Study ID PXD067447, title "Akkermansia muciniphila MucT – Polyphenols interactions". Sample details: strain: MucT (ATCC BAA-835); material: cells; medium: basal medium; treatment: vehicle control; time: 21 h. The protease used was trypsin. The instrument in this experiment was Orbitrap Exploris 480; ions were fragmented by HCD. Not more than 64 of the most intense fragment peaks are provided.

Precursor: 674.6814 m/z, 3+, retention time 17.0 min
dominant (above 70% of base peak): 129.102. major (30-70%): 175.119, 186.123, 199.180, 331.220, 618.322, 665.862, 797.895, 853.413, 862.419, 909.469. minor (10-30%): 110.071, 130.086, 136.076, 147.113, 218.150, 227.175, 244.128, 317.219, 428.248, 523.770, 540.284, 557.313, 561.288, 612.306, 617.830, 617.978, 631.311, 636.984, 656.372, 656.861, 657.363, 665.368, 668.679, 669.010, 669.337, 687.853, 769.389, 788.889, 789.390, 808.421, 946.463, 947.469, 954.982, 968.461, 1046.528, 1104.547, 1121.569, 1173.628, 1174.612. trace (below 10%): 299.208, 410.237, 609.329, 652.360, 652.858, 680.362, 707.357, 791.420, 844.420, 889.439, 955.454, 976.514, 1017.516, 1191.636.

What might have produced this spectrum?
LGKEGYTNIHTQAYEVAK
P(correct): 99%
Alternative assignments: -

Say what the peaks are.
  147.11 y1
  218.15 y2
  317.22 y3
  609.33 y5
  680.36 y6
  808.42 y7
  909.47 y8
  1046.53 y9
  523.77 y9^2+
  687.85 y12^2+
  769.39 y13^2+
  797.90 y14^2+
  862.42 y15^2+
  617.98 y16^3+
  954.98 y17^2+
  636.98 y17^3+
  299.21 b3
  428.25 b4
  976.51 b9
  707.36 b13^2+
  788.89 b14^2+
  853.41 b15^2+
  129.10 y1-H2O
  130.09 y1-NH3
  789.39 y14-NH3^2+
  946.46 y17-NH3^2+
  410.24 b4-H2O
  631.31 b6-NH3
  844.42 b15-H2O^2+
  668.68 parent-H2O^3+
  669.01 parent-NH3^3+
  186.12 int. GK
  110.07 imm(H)
  136.08 imm(Y)